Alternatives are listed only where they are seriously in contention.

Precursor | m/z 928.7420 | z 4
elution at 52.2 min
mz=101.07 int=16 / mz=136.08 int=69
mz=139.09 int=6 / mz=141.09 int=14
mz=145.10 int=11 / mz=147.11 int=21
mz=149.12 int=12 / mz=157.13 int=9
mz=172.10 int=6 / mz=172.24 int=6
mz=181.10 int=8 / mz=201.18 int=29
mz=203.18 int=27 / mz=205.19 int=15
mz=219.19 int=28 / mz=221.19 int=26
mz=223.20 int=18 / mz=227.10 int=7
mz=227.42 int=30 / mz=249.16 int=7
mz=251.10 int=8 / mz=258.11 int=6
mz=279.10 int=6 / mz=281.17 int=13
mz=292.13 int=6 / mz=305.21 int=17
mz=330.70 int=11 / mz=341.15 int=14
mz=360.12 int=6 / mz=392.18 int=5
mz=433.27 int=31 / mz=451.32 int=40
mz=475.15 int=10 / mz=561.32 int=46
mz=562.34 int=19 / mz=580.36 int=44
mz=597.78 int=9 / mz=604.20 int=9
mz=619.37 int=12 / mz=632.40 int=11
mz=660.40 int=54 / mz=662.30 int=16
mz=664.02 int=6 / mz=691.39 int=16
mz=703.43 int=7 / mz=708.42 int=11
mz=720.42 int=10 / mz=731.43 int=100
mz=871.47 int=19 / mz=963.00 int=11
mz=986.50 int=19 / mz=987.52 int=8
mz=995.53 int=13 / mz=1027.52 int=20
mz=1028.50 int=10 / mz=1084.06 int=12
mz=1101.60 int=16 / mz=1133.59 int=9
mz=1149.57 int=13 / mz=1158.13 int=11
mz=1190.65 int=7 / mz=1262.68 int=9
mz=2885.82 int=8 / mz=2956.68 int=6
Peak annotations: y(1) +K[iTRAQ8plex] = 451.32 | y(2) +E = 580.36 | y(3) +Q = 708.42 | y(4) +Y = 871.47 | y(5) +D = 986.50 | y(6) +Y = 1149.57 | b(1) +[iTRAQ8plex]-Q = 433.27 | b(2) +Q = 561.32 | b(3) +V = 660.40 | b(4) +A = 731.43 | b(12)++ = 963.00 | b(13)++ +E = 1027.52 | b(14)++ +L = 1084.06 | b(15)++ +V = 1133.59 | y(3)-NH3 = 691.39 | a(3) = 632.40 | a(4) = 703.43 | int. QE = 258.11 | int. YD = 279.10 | int. PM[Oxidation]D = 360.12 | int. LYD = 392.18 | int. PM[Oxidation]DD = 475.15 | int. GK[iTRAQ8plex]E = 619.37 | int. ETGK[iTRAQ8plex] = 720.42 | immonium Q = 101.07 | immonium Y = 136.08 | tag ion = 305.21
Proposed peptides:
  [iTRAQ8plex]-QQVAPM[Oxidation]DDETGK[iTRAQ8plex]ELVLALYDYQEK[iTRAQ8plex] 99%
Modifications: an iTRAQ 8-plex tag on the N-terminus, oxidation on M6, an iTRAQ 8-plex tag on K12 and an iTRAQ 8-plex tag on K24 | Formula: C143[13C]21H263N38[15N]3O53S | Mass error: -2.5 ppm | Intensity explained: 56% | Backbone bonds with an ion: 14 of 23 | Observed mass: 3710.939 Da | Residues whose order the peaks leave open: P5-K12, L16-L18

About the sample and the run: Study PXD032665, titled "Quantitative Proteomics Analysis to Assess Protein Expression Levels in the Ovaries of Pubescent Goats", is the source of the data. Species of origin: Capra hircus. Experimental condition: strain: Anhui white goat; material: ovary; itraq mix: prepubertal and pubertal ovaries. Peptides were produced with trypsin as the protease. Which instrument? Q Exactive HF.